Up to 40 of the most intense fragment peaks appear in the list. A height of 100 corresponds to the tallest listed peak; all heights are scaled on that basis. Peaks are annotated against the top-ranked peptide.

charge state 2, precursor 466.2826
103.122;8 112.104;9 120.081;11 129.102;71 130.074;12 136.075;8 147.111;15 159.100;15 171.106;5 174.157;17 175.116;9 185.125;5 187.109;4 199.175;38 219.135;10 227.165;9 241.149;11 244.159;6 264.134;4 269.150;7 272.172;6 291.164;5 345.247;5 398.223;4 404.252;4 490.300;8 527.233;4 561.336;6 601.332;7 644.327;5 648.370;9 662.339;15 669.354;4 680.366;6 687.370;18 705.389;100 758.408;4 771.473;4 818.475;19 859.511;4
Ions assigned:
mz,ion
175.116,y1 +R
490.300,y4 +LTT
561.336,y5 +A
648.370,y6 +S
705.389,y7 +G
818.475,y8 +L
Leading candidate: LLGSALTTR
P(correct): 0.99
Runners-up: none found
Modified residues: none | Formula: C40H74N12O13 | Calculated mass: 930.5498 Da | Error: +0.9 ppm | Intensity explained: 29% | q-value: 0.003 | Observed mass: 930.551 Da | Peptide ends: one end was not made by the enzyme | Order not fixed by the main ion series: L6-T8

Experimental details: Digestion of the proteins employed trypsin.